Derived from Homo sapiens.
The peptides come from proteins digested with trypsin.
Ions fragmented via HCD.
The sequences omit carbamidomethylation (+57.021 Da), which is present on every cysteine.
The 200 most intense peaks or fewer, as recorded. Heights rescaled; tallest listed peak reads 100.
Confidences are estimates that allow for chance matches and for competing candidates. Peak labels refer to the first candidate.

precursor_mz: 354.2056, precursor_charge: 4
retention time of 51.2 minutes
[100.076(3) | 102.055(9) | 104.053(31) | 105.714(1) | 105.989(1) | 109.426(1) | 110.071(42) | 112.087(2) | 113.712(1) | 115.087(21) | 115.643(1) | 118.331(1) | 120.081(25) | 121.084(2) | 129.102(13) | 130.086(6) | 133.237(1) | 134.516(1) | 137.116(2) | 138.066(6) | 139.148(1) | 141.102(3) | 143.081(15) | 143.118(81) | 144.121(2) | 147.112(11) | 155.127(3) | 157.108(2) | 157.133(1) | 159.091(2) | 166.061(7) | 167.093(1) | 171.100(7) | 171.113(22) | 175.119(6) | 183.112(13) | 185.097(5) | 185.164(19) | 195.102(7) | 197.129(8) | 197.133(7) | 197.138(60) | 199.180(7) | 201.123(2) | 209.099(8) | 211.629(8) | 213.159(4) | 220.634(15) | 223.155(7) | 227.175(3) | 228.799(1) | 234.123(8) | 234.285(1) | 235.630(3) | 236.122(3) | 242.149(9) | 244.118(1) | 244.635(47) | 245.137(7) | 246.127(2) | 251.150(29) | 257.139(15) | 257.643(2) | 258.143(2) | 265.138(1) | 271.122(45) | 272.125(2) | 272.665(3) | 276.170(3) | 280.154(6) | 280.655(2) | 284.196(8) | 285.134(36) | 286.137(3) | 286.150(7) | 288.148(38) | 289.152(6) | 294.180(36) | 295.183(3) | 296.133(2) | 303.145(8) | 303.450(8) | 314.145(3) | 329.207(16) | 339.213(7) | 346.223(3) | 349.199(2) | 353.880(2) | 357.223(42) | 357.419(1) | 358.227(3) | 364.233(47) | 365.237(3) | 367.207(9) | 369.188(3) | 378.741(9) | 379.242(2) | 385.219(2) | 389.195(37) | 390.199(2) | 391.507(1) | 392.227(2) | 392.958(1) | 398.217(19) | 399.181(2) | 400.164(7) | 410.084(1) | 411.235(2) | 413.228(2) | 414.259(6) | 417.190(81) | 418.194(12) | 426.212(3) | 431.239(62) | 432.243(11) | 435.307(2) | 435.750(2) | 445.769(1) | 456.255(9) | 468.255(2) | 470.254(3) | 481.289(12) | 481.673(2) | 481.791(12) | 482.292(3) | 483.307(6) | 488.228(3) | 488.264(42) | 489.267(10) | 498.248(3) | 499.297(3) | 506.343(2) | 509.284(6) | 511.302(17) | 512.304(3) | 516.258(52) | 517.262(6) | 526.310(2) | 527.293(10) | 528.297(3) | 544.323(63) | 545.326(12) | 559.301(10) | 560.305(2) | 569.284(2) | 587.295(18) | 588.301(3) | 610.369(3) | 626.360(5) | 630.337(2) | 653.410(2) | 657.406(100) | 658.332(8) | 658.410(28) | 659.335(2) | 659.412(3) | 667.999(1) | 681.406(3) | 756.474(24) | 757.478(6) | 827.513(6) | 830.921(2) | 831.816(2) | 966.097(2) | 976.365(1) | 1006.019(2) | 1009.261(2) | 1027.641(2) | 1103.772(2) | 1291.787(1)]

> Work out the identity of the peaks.
147.112: y_1; 294.180: y_2; 431.239: y_3; 544.323: y_4; 272.665: y_4++; 657.406: y_5; 329.207: y_5++; 756.474: y_6; 378.741: y_6++; 827.513: y_7; 414.259: y_7++; 288.148: b_2; 417.190: b_3; 209.099: b_3++; 516.258: b_4; 587.295: b_5; 658.332: b_6; 435.750: b_8++; 129.102: y_1-H2O; 130.086: y_1-NH3; 276.170: y_2-H2O; 413.228: y_3-H2O; 526.310: y_4-H2O; 527.293: y_4-NH3; 271.122: b_2-NH3; 399.181: b_3-H2O; 400.164: b_3-NH3; 498.248: b_4-H2O; 569.284: b_5-H2O; 389.195: a_3; 488.264: a_4; 559.301: a_5; 630.337: a_6; 115.087: int(AA-CO); 143.081: int(AA); 143.118: int(VA-CO); 171.113: int(VA); 185.164: int(VL-CO); 199.180: int(LL-CO); 213.159: int(VL); 223.155: int(LH-CO); 227.175: int(LL); 242.149: int(VAA); 251.150: int(LH); 257.139: int(HF-CO); 284.196: int(AVL); 285.134: int(HF); 286.150: int(RE); 364.233: int(LLH); 367.207: int(REV-H2O); 385.219: int(REV); 398.217: int(LHF); 456.255: int(REVA); 511.302: int(LLHF); 102.055: Imm-E; 104.053: Imm-M; 110.071: Imm-H; 112.087: Imm-R-NH3; 120.081: Imm-F; 121.084: Imm-F isotope; 144.121: int(VA-CO) isotope; 258.143: int(HF-CO) isotope; 272.125: b_2-NH3 isotope; 286.137: int(HF) isotope; 289.152: b_2 isotope; 295.183: y_2 isotope; 365.237: int(LLH) isotope; 379.242: y_6++ isotope; 390.199: a_3 isotope; 418.194: b_3 isotope; 432.243: y_3 isotope; 489.267: a_4 isotope; 512.304: int(LLHF) isotope; 517.262: b_4 isotope; 528.297: y_4-NH3 isotope; 545.326: y_4 isotope; 560.305: a_5 isotope; 588.301: b_5 isotope; 658.410: y_5 isotope; 659.335: b_6 isotope; 659.412: y_5 2nd isotope; 757.478: y_6 isotope

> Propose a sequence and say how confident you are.
1. MREVAAVLLHFK - very strong, 99%